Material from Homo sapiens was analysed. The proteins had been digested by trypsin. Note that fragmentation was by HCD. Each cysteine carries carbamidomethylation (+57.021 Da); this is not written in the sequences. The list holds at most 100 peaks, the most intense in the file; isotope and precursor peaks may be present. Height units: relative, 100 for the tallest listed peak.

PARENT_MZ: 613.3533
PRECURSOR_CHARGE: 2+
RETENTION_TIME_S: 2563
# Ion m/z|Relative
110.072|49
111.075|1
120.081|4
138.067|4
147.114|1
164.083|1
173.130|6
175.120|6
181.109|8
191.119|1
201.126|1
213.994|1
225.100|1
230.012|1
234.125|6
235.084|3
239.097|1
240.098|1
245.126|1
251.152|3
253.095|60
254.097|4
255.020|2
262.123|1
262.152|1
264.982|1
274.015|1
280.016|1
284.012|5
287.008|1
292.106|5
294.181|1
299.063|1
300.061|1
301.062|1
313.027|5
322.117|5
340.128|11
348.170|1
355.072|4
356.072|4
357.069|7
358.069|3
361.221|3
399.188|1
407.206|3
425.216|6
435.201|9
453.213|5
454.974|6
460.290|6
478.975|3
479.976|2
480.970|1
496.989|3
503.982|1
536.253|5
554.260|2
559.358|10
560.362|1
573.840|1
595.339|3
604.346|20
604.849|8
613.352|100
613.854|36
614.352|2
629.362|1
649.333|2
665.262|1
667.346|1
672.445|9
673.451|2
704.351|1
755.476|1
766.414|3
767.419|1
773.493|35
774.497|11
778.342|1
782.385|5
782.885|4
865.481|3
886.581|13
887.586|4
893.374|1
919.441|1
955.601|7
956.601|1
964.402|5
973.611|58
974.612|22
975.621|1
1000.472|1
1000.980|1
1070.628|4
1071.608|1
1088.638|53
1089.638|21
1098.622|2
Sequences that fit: {"HDSITIVVVSR": "99%"}
Modified residues: none
Calculated mass: 1224.6826 Da
Share of listed intensity explained: 83%
Protein: Phosphatidylinositol N-acetylglucosaminyltransferase subunit A (PIGA, P37287)
Organism: Homo sapiens
Neutral mass: 1224.692 Da
Order not shown by the fragments: none
Annotation: 110.07 Imm-H; 111.08 Imm-H iso1; 173.13 internal SI-28; 175.12 y1; 201.13 internal SI; 225.10 a2; 235.08 b2-18; 245.13 y2-17; 253.10 b2; 254.10 b2 iso1; 262.15 y2; 322.12 b3-18; 340.13 b3; 361.22 y3; 425.22 a4; 435.20 b4-18; 453.21 b4; 460.29 y4; 536.25 b5-18; 554.26 b5; 559.36 y5; 560.36 y5 iso1; 604.35 prec-18(2+); 604.85 prec-18(2+) iso1; 613.35 prec(2+); 613.85 prec(2+) iso1; 614.35 prec(2+) iso2; 649.33 b6-18; 667.35 b6; 672.45 y6; 673.45 y6 iso1; 755.48 y7-18; 766.41 b7; 767.42 b7 iso1; 773.49 y7; 774.50 y7 iso1; 865.48 b8; 886.58 y8; 887.59 y8 iso1; 955.60 y9-18; 956.60 y9-18 iso1; 973.61 y9; 974.61 y9 iso1; 975.62 y9 iso2; 1070.63 y10-18; 1071.61 y10-17; 1088.64 y10; 1089.64 y10 iso1